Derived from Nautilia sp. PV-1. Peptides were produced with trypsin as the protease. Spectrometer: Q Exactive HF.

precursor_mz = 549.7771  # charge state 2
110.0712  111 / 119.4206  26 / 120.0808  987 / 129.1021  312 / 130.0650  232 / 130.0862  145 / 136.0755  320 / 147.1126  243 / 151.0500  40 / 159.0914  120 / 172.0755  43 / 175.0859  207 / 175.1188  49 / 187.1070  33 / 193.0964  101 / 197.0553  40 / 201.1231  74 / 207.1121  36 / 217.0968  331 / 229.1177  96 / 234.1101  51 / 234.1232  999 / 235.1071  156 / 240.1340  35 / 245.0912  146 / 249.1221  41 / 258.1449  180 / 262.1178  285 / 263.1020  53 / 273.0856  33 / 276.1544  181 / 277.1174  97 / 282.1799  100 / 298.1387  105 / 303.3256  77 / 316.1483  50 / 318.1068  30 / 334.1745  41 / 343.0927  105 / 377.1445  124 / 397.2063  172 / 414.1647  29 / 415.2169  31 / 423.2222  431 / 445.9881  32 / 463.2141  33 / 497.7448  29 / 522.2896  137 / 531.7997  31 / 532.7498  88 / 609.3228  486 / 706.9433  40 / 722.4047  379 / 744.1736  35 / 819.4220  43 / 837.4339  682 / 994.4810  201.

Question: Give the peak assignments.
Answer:
ion	m/z
y1 +K	147.1126
y2 +E	276.1544
y3 +F	423.2222
y4 +V	522.2896
y5 +S	609.3228
y6 +I	722.4047
y7 +D	837.4339
b2 +NF	262.1178
b3 +D	377.1445
y1-H2O	129.1021
y1-NH3	130.0862
y2-H2O	258.1449
y7-H2O	819.4220
b2-NH3	245.0912
a2	234.1232
internal-SV	187.1070
internal-IS	201.1231
internal-DI	229.1177
internal-FD-CO	235.1071
internal-FE-CO	249.1221
internal-FD	263.1020
internal-FE	277.1174
internal-DIS-H2O	298.1387
internal-DIS	316.1483
internal-SVF	334.1745
internal-DISV	415.2169
internal-FDIS	463.2141
imm F	120.0808

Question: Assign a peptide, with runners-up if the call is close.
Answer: NFDISVFEK
Confidence in the match: 0.99

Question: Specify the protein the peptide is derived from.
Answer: Uncharacterized protein (NAMH_1266, B9L5M1, Nautilia profundicola), residues 215 to 223.

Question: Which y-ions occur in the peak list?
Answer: y1, y2, y3, y4, y5, y6 and y7.